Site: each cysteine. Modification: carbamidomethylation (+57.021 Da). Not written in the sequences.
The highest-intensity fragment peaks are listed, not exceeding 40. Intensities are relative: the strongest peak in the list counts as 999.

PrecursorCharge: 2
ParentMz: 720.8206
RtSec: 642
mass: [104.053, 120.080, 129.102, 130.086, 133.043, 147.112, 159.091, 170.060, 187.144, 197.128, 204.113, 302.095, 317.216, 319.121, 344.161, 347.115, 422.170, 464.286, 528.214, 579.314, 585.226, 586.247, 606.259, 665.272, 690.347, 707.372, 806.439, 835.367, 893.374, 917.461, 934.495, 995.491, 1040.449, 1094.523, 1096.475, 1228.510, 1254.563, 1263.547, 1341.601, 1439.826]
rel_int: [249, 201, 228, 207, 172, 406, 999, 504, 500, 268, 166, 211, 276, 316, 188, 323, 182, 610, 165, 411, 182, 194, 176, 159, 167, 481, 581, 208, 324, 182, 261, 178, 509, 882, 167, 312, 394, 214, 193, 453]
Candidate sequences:
  WCCQVQDFGLK (99%)
Modified residues: only the fixed ones; Molecular formula: C63H93N17O18S2; Monoisotopic mass: 1439.6326 Da; Precursor error: -4.1 ppm; Matched intensity: 55%; Cleavages seen: 9 of 10; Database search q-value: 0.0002; Neutral mass: 1439.627 Da; Order taken from the database: G9-L10
Fragment matches: Imm-F = 120.080, y1-H2O = 129.102, y1-NH3 = 130.086, Imm-C(cam) = 133.043, y1 = 147.112, Imm-W = 159.091, y3 = 317.216, a2 = 319.121, b2 = 347.115, y4 = 464.286, y5 = 579.314, y6-NH3 = 690.347, y6 = 707.372, y7 = 806.439, y8-NH3 = 917.461, y8 = 934.495, y9 = 1094.523, y10 = 1254.563

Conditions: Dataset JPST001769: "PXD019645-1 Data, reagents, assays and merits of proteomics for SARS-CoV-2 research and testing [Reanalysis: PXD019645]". The proteins had been digested by trypsin. The peptides were measured on Orbitrap Fusion Lumos.